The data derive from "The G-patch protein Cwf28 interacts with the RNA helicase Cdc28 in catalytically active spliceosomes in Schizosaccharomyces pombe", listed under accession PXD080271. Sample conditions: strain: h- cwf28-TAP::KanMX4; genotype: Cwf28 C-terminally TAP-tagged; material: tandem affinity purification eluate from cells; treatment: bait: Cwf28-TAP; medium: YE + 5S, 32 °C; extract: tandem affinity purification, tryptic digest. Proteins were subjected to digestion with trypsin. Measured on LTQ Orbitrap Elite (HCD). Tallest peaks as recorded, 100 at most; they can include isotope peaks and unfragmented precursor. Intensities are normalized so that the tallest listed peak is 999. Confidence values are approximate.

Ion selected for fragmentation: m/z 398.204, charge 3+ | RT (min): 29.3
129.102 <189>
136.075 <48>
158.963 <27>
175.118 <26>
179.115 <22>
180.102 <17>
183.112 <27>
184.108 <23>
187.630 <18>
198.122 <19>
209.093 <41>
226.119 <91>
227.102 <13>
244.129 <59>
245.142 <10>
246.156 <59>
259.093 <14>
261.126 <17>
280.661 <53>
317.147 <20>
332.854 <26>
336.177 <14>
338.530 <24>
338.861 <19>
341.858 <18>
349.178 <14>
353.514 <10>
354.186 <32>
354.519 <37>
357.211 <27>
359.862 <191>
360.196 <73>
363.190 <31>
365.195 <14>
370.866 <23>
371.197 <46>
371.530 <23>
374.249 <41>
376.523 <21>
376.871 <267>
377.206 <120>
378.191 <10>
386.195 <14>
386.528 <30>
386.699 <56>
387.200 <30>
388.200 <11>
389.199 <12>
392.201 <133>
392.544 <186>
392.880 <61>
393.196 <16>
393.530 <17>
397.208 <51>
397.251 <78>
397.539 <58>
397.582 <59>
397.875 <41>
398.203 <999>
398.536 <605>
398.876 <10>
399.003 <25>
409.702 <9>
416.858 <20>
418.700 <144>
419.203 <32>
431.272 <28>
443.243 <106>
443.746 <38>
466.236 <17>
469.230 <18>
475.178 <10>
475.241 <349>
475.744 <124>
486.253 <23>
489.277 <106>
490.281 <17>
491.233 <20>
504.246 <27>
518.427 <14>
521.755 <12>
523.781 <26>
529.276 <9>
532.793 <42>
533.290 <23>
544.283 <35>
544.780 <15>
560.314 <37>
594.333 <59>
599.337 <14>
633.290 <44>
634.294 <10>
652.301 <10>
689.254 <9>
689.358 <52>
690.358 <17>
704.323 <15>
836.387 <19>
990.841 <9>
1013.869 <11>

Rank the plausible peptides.
DKIM[Oxidation]EADKAR, probability 0.99

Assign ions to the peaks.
{"398.203": "parent^3", "398.536": "parent^3+i", "475.241": "y8^2", "376.871": "parent-CH4SO^3", "359.862": "y9^3", "418.700": "y7^2", "392.201": "parent-H2O^3", "475.744": "y8^2+i", "377.206": "parent-CH4SO^3+i", "443.243": "y8-CH4SO^2", "489.277": "y4", "226.119": "b2-H2O", "360.196": "y9^3+i", "244.129": "b2", "246.156": "y2", "386.699": "y7-CH4SO^2", "280.661": "y5^2", "689.358": "y6", "633.290": "b5", "374.249": "y3", "443.746": "y8-CH4SO^2+i", "560.314": "y5", "419.203": "y7^2+i", "387.200": "y7-CH4SO^2+i", "504.246": "b4", "357.211": "b3", "175.118": "y1", "179.115": "y3-NH3^2", "317.147": "b5^2", "836.387": "y7", "187.630": "y3^2", "466.236": "y8-H2O^2", "690.358": "y6+i", "490.281": "y4+i", "704.323": "b6", "336.177": "y6-H2O^2", "227.102": "b2-NH3", "245.142": "y4^2", "634.294": "b5+i"}